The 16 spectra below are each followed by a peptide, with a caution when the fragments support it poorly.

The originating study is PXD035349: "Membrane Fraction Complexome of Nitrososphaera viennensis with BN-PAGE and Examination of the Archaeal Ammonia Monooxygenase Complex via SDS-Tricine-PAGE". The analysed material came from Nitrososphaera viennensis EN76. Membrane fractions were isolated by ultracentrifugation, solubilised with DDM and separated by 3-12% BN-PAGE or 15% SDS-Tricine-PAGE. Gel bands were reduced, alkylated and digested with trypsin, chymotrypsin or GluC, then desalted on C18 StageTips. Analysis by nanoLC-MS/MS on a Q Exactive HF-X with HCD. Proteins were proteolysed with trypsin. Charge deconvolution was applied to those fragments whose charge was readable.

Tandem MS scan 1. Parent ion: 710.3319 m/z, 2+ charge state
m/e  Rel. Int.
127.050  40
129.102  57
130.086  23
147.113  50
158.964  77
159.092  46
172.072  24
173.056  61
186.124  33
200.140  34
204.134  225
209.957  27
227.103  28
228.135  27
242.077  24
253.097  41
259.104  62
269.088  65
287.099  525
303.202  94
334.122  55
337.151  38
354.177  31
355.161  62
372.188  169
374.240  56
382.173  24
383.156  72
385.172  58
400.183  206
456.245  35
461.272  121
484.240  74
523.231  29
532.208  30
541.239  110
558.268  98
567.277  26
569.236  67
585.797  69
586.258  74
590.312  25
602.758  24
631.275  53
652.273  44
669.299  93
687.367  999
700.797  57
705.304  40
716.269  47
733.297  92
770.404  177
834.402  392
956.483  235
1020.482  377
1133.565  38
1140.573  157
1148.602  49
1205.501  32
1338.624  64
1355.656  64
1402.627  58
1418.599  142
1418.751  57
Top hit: N(deam)GNLWM(ox)PESAVGK (prob. 85%) / NGN(deam)LWM(ox)PESAVGK (prob. 15%)
The fragments leave the site open.
Mass error: -0.5 ppm; Protein match: Copper resistance protein CopC/CopD (NVIE_014310, A0A060HR63); Residues: 768-780; Organism: Nitrososphaera viennensis
Fragment assignments (best match): y1-H2O at 129.102, y1-NH3 at 130.086, y1 at 147.113, immonium W at 159.092, int GN at 172.072, b2 at 173.056, y2-H2O at 186.124, int NL-CO at 200.140, y2 at 204.134, int PE at 227.103, int NL at 228.135, a3 at 259.104, b3-H2O at 269.088, b3 at 287.099, y3 at 303.202, int WM(ox) at 334.122, a4 at 372.188, y4 at 374.240, b4-H2O at 382.173, b4-NH3 at 383.156, int PESA at 385.172, b4 at 400.183, y5 at 461.272, int PESAV at 484.240, a5 at 558.268, b5-NH3 at 569.236, b5 at 586.258, y6 at 590.312, b6-CH4SO at 669.299, y7 at 687.367, a6 at 705.304, b6-NH3 at 716.269, b6 at 733.297, y8-CH4SO at 770.404, y8 at 834.402, y9-CH4SO at 956.483, y9 at 1020.482, y10 at 1133.565

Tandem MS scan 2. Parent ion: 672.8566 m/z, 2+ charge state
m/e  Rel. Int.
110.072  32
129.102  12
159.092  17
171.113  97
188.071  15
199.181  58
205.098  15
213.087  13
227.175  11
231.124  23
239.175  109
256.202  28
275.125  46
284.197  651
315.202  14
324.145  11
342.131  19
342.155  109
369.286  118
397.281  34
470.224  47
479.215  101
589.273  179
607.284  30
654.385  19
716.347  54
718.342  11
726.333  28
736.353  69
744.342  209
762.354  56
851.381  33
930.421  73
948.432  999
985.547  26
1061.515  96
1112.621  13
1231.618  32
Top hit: IGLIPDEKHHW (prob. 99%)
Mass error: +0.0 ppm; Protein match: Uncharacterized protein (NVIE_004540, A0A060HGB8); Residues: 72-82; Organism: Nitrososphaera viennensis; Termini: one end was not made by the enzyme
Fragment assignments: immonium H at 110.072, immonium W at 159.092, b2 at 171.113, int LI-CO at 199.181, y1 at 205.098, int PD at 213.087, int LI at 227.175, a3 at 256.202, int HH at 275.125, b3 at 284.197, y2-H2O at 324.145, int PDE at 342.131, y2 at 342.155, a4 at 369.286, b4 at 397.281, int PDEK at 470.224, y3 at 479.215, int PDEKH at 607.284, y5-H2O at 718.342, y5 at 736.353, int PDEKHH at 744.342, y6 at 851.381, y7-H2O at 930.421, y7 at 948.432, b9-H2O at 985.547, y8 at 1061.515, y10 at 1231.618

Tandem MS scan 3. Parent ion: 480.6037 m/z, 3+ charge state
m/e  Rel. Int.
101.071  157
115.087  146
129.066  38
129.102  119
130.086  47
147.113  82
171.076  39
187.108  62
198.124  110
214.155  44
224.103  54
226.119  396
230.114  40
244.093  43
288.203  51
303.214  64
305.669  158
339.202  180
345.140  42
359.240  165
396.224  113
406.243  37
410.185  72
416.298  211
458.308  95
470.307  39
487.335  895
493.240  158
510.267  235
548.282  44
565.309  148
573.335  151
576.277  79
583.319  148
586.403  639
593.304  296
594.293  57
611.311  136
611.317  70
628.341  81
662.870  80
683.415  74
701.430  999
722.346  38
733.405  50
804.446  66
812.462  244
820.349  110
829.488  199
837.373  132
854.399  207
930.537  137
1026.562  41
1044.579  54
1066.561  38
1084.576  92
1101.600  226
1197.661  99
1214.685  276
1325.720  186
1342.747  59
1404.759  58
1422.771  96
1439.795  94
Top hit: PQLGNTQDVALRK (prob. 99%)
Mass error: +0.0 ppm; Protein match: ABC uptake transporter, substrate-binding protein (NVIE_024150, A0A060HND3); Residues: 163-175; Organism: Nitrososphaera viennensis; Termini: one end was not made by the enzyme
Fragment assignments: immonium Q at 101.071, y1-H2O at 129.102, y1-NH3 at 130.086, y1 at 147.113, a2 at 198.124, b2 at 226.119, int TQ at 230.114, int QD at 244.093, y2 at 303.214, b3 at 339.202, int TQD at 345.140, b4 at 396.224, y7-H2O++ at 406.243, y3 at 416.298, y4-NH3 at 470.307, y4 at 487.335, b5-NH3 at 493.240, b5 at 510.267, a6 at 583.319, y5 at 586.403, b6-H2O at 593.304, b6-NH3 at 594.293, b6 at 611.317, y12-H2O++ at 662.870, y6-H2O at 683.415, y6 at 701.430, b7-NH3 at 722.346, y7-NH3 at 812.462, y7 at 829.488, b8-NH3 at 837.373, b8 at 854.399, y8 at 930.537, y9-H2O at 1026.562, y9 at 1044.579, y10-NH3 at 1084.576, y10 at 1101.600, y11-NH3 at 1197.661, y11 at 1214.685, y12-NH3 at 1325.720, y12 at 1342.747, prec at 1439.795

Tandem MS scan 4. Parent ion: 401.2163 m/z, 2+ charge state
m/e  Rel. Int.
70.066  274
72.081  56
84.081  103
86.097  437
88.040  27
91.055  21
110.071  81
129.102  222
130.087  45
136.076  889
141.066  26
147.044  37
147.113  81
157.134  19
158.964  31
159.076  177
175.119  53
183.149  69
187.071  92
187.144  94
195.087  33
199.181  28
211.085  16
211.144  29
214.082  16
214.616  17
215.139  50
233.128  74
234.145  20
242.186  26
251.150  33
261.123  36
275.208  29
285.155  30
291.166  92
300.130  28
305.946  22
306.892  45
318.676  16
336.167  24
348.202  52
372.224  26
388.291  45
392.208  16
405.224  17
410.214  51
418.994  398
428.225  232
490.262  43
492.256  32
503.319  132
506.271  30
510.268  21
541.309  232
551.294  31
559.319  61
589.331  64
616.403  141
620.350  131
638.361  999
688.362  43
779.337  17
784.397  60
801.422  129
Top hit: YPLHGSK (prob. 99%)
Mass error: -0.1 ppm; Protein match: 4Fe-4S ferredoxin iron-sulfur binding domain protein (NVIE_000360, A0A060HBR3); Residues: 11-17; Organism: Nitrososphaera viennensis; Termini: one end was not made by the enzyme
Fragment assignments: immonium P at 70.066, immonium K-NH3 at 84.081, immonium L/I at 86.097, immonium H at 110.071, y1-H2O at 129.102, y1-NH3 at 130.087, immonium Y at 136.076, y1 at 147.113, int PL-CO at 183.149, int HG at 195.087, int PL at 211.144, y4++ at 214.616, a2 at 233.128, y2 at 234.145, int LH at 251.150, b2 at 261.123, y3 at 291.166, int PLH at 348.202, prec-H2O++ at 392.208, int PLHG at 405.224, y4-H2O at 410.214, y4 at 428.225, int PLHGS at 492.256, y5 at 541.309, y6-H2O at 620.350, y6 at 638.361, prec at 801.422

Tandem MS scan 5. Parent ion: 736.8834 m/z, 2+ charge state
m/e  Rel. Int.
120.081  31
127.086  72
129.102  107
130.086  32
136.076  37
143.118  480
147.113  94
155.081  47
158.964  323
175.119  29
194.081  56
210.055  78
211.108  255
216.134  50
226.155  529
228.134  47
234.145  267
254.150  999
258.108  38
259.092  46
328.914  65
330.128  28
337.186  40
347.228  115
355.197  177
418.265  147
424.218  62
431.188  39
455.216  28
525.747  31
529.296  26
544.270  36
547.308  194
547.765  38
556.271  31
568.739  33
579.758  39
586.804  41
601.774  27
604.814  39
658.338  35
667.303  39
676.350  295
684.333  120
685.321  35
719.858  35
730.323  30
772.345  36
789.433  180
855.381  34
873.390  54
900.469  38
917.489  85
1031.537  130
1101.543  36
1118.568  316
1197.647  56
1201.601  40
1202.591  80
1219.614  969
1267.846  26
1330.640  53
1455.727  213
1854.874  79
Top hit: (+26)-VQTSNQIEEALSK (prob. 80%)
Fragment assignments: y1-H2O at 129.102, y1-NH3 at 130.086, y1 at 147.113, y2-H2O at 216.134, a2 at 226.155, y2 at 234.145, b2 at 254.150, int EE at 259.092, int EEA at 330.128, b3-H2O at 337.186, y3 at 347.228, b3 at 355.197, y4 at 418.265, b4-H2O at 424.218, int QTSN at 431.188, y5-H2O at 529.296, y5 at 547.308, b5 at 556.271, y6-H2O at 658.338, b6-NH3 at 667.303, y6 at 676.350, b6 at 684.333, y7 at 789.433, y8-NH3 at 900.469, y8 at 917.489, y9 at 1031.537, y10-NH3 at 1101.543, y10 at 1118.568, y11-H2O at 1201.601, y11-NH3 at 1202.591, y11 at 1219.614, y12-NH3 at 1330.640

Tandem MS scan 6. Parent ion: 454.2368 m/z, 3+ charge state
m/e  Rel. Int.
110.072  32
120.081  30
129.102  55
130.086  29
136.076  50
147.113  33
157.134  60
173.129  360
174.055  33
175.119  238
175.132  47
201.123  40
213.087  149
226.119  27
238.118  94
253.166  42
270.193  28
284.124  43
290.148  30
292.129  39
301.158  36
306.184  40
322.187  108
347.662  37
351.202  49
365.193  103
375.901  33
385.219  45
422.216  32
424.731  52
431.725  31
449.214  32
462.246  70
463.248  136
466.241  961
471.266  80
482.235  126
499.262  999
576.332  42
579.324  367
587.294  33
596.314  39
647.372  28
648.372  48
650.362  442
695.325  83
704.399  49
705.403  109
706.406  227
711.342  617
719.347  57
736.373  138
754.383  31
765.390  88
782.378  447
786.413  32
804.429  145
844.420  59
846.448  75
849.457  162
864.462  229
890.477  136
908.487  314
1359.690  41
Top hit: IRDNPDAITW(kyn)R (prob. 90%)
Mass error: -0.7 ppm; Protein match: Late embryogenesis abundant protein LEA-2 subgroup domain-containing protein (NVIE_013120, A0A060HQV1); Residues: 133-143; Organism: Nitrososphaera viennensis
Fragment assignments: y1 at 175.119, int PD at 213.087, b2-NH3 at 253.166, b2 at 270.193, int PDA at 284.124, b5-NH3++ at 290.148, int TW(kyn) at 292.129, b6-NH3++ at 347.662, y2 at 365.193, b3 at 385.219, y7++ at 431.725, y3-NH3 at 449.214, y3 at 466.241, a4 at 471.266, b4-NH3 at 482.235, b4 at 499.262, y4 at 579.324, b5 at 596.314, y5 at 650.362, b6 at 711.342, a7 at 754.383, y6 at 765.390, b7 at 782.378

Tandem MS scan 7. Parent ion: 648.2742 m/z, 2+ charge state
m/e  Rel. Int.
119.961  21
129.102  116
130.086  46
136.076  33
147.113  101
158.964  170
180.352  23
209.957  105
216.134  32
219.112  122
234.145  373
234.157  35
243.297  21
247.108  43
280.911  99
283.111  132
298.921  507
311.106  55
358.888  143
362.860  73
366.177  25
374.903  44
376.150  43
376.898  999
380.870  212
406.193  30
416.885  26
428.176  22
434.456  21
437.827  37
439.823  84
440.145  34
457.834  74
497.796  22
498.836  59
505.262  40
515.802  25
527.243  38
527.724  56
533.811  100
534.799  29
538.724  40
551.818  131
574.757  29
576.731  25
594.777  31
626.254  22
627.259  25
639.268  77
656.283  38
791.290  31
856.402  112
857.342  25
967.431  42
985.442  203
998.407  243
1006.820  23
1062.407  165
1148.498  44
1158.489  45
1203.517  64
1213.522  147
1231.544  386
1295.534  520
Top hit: M(ox)YETVEVGDSK, carrying a sodium ion in place of a proton (+21.982 Da) at an undetermined site (prob. 90%)
Protein match: A-type ATP synthase subunit A (atpA, A0A060HN08); Residues: 25-35; Organism: Nitrososphaera viennensis
Fragment assignments: y1-H2O at 129.102, y1-NH3 at 130.086, immonium Y at 136.076, y1 at 147.113, y2-H2O at 216.134, y2 at 234.145, b2-CH4SO at 247.108, a2 at 283.111, b2 at 311.106, b3-CH4SO at 376.150, y4 at 406.193, b3 at 440.145, y5 at 505.262, y10++ at 574.757, prec-H2O++ at 639.268, y6 at 656.283, b6 at 791.290, y8 at 856.402, y9-H2O at 967.431, y9 at 985.442, b9-CH4SO at 998.407, b9 at 1062.407, y10 at 1148.498, prec at 1295.534

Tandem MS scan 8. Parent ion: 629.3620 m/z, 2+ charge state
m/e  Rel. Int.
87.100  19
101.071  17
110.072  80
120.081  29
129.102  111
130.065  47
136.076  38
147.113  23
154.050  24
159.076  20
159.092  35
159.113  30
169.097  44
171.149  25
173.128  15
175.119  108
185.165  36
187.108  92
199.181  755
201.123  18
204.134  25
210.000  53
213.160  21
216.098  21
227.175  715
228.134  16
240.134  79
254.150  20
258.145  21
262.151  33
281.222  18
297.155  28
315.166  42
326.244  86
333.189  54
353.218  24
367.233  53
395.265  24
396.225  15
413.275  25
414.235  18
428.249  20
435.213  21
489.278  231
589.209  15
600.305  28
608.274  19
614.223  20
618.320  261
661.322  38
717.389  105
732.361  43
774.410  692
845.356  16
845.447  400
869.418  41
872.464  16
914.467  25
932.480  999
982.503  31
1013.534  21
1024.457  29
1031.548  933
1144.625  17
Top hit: LIVSAGVEGVASR (prob. 99%)
Mass error: +0.5 ppm; Protein match: Uncharacterized protein (NVIE_000990, A0A060HFY0); Residues: 66-78; Organism: Nitrososphaera viennensis; Termini: one end was not made by the enzyme
Fragment assignments: int SA at 159.076, int VS-CO at 159.113, int VS-H2O at 169.097, y1 at 175.119, int IV-CO at 185.165, int VS at 187.108, a2 at 199.181, int IV at 213.160, int SAG at 216.098, b2 at 227.175, int AGV at 228.134, int VSA-H2O at 240.134, int VSA at 258.145, y2 at 262.151, int VSAG at 315.166, b3 at 326.244, y3 at 333.189, b4-H2O at 395.265, b4 at 413.275, y5 at 489.278, y6-H2O at 600.305, y6 at 618.320, y7 at 717.389, y8 at 774.410, y9 at 845.447, y10-H2O at 914.467, y10 at 932.480, y11-H2O at 1013.534, y11 at 1031.548, y12 at 1144.625

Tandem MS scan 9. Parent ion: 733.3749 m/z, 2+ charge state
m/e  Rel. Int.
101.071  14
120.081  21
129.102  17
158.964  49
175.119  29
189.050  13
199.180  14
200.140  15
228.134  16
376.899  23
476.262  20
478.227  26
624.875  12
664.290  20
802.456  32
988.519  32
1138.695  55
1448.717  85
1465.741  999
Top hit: NLLDADVQVPGFR + a sodium ion in place of a proton (+21.982 Da) (site open) (prob. 40%)
Fragment assignments: immonium Q at 101.071, immonium F at 120.081, y1 at 175.119, a2 at 200.140, b2 at 228.134, y4 at 476.262, b4 at 478.227, b6 at 664.290, y7 at 802.456, y9 at 988.519, prec at 1465.741

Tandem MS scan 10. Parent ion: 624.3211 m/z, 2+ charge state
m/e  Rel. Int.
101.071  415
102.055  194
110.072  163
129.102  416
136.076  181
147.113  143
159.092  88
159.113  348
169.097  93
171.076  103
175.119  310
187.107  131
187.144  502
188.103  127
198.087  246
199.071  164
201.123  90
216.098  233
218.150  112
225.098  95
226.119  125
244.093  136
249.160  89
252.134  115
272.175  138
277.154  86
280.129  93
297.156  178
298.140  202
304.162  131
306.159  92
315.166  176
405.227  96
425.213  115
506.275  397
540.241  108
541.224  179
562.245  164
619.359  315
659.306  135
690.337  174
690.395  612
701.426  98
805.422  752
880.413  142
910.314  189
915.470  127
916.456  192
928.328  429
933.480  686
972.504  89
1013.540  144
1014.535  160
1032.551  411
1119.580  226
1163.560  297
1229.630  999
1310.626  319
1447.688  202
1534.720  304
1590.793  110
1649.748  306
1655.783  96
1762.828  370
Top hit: QSVQDAITVMR (prob. 99%)
Mass error: -5.1 ppm; Protein match: DUF1512 domain-containing protein (NVIE_007830, A0A060HP75); Residues: 342-352; Organism: Nitrososphaera viennensis
Fragment assignments: a1 at 101.071, int SV-CO at 159.113, int SV-H2O at 169.097, y1 at 175.119, int SV at 187.107, a2 at 188.103, b2-H2O at 198.087, b2-NH3 at 199.071, int TV at 201.123, b2 at 216.098, int QD at 244.093, b3-H2O at 297.156, b3-NH3 at 298.140, y2 at 306.159, b3 at 315.166, y3 at 405.227, b4-H2O at 425.213, y4 at 506.275, b5-H2O at 540.241, b5-NH3 at 541.224, y5 at 619.359, y6 at 690.395, y7 at 805.422, y8-H2O at 915.470, y8-NH3 at 916.456, y8 at 933.480, y9-H2O at 1014.535, y9 at 1032.551, y10 at 1119.580

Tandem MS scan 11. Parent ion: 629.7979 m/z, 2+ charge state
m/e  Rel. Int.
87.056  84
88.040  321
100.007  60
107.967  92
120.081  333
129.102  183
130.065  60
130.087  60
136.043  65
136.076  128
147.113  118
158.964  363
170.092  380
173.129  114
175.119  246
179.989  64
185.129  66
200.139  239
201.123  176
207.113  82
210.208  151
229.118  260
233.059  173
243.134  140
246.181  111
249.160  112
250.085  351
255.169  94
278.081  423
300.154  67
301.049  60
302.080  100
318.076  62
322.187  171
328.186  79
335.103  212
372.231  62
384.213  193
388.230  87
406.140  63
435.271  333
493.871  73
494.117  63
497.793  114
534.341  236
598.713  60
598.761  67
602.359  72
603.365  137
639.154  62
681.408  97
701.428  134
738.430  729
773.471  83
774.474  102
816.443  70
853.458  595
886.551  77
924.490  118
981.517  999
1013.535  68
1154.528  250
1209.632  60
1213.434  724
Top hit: NM(diox)GADGFVLFR (prob. 85%)
Mass error: +0.0 ppm; Protein match: ABC uptake transporter, permease protein (NVIE_028060, A0A060HVJ9); Residues: 196-206; Organism: Nitrososphaera viennensis
Fragment assignments: a1 at 87.056, immonium D at 88.040, immonium F at 120.081, y1 at 175.119, a2 at 250.085, b2 at 278.081, b3-NH3 at 318.076, y2 at 322.187, b3 at 335.103, b4 at 406.140, y3 at 435.271, y4 at 534.341, y5 at 681.408, y6 at 738.430, y7 at 853.458, y8 at 924.490, y9 at 981.517

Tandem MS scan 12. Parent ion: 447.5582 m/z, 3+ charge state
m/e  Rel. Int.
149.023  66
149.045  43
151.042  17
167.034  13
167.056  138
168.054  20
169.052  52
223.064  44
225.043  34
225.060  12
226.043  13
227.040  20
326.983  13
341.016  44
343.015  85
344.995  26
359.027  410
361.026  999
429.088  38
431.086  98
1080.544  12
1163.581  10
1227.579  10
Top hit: IM(ox)KETNDW(kyn)RK (prob. 25%)
Fragment assignments: y8 at 1080.544, y9-CH4SO at 1163.581, y9 at 1227.579

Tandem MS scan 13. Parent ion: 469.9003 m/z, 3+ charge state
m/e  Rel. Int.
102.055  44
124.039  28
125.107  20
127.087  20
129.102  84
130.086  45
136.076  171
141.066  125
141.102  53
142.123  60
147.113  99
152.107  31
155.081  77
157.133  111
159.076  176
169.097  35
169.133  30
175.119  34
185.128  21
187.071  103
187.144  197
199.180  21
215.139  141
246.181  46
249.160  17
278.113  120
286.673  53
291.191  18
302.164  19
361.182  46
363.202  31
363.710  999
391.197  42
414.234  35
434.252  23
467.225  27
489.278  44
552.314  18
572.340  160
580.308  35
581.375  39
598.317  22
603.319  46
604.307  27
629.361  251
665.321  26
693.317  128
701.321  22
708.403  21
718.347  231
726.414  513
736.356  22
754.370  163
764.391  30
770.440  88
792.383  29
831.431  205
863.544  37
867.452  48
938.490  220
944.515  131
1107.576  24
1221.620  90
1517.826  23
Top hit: GEGGYLIN(deam)NKGER (prob. 95%)
Mass error: +0.0 ppm; Protein match: succinate dehydrogenase (sdhA, A0A060HMQ1); Residues: 252-264; Organism: Nitrososphaera viennensis
Fragment assignments: immonium E at 102.055, immonium Y at 136.076, a2 at 159.076, y1 at 175.119, b2 at 187.071, int GGY at 278.113, y5++ at 302.164, y3 at 361.182, int GGYL at 391.197, y4 at 489.278, y5 at 603.319, y6-NH3 at 701.321, y6 at 718.347, y7 at 831.431, y8 at 944.515, y9 at 1107.576, y11 at 1221.620

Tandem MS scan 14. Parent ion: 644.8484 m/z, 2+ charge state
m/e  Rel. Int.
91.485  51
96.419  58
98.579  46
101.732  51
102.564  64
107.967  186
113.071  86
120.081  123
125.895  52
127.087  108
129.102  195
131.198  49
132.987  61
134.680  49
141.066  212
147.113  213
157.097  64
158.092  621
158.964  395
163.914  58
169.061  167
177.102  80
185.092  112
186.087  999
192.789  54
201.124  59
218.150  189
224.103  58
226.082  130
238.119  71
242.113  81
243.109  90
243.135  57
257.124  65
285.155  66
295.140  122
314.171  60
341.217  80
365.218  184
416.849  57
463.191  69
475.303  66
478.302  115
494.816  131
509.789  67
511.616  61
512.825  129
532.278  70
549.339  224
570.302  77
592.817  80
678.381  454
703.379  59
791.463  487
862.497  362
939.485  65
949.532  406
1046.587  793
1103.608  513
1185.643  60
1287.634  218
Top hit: NAGPSAIEALFAK (prob. 99%)
Mass error: -0.0 ppm; Protein match: ABC uptake transporter, substrate-binding protein (NVIE_024150, A0A060HND3); Residues: 92-104; Organism: Nitrososphaera viennensis; Termini: one end was not made by the enzyme
Fragment assignments: immonium F at 120.081, y1-H2O at 129.102, y1 at 147.113, int PS-CO at 157.097, a2 at 158.092, b2-NH3 at 169.061, int PS at 185.092, b2 at 186.087, y2-NH3 at 201.124, y2 at 218.150, int GPS-H2O at 224.103, b3-NH3 at 226.082, int GPS at 242.113, b3 at 243.109, int IE at 243.135, int AIE at 314.171, y3 at 365.218, y4 at 478.302, y5 at 549.339, y6 at 678.381, y7 at 791.463, y8 at 862.497, y9 at 949.532, y10 at 1046.587, y11 at 1103.608

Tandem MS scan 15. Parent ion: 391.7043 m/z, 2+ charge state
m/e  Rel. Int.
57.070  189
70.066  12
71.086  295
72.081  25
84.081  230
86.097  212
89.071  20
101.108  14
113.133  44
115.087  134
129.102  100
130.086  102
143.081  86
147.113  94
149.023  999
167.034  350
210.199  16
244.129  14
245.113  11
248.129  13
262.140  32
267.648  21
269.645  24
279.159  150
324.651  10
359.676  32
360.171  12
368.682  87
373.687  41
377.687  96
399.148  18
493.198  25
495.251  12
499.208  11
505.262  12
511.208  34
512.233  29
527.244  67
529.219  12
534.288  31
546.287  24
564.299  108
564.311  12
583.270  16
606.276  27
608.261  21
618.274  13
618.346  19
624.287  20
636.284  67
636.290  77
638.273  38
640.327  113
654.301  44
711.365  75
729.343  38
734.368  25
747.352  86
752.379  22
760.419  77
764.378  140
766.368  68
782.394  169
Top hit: AAISGVDK with a sodium ion in place of a proton (+21.982 Da) (unlocalised) (prob. 90%)
Protein match: Uncharacterized protein (NVIE_016740, A0A060HS03); Residues: 236-243; Organism: Nitrososphaera viennensis
Fragment assignments: immonium V at 72.081, immonium K-NH3 at 84.081, immonium L/I at 86.097, immonium K at 101.108, a2 at 115.087, y1-H2O at 129.102, y1-NH3 at 130.086, b2 at 143.081, y1 at 147.113, y5 at 527.244, b7 at 636.290, y6 at 640.327, y7 at 711.365

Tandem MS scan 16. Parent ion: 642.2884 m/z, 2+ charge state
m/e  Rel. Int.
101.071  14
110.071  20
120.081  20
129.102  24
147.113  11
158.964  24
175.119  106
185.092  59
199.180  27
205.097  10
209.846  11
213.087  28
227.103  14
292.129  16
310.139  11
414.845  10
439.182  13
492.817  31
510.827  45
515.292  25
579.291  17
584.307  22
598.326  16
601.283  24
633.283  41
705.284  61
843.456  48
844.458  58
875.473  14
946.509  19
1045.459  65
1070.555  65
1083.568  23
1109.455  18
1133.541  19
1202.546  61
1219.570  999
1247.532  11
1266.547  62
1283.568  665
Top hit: FGSYLDEM(ox)KR and a sodium ion in place of a proton (+21.982 Da), position not fixed by the fragments (prob. 30%)
Fragment assignments: immonium F at 120.081, y1 at 175.119, b2 at 205.097, b3 at 292.129, y4-CH4SO at 515.292, y4 at 579.291, prec-H2O++ at 633.283, b6 at 705.284, b9-CH4SO at 1045.459, b9 at 1109.455, prec at 1283.568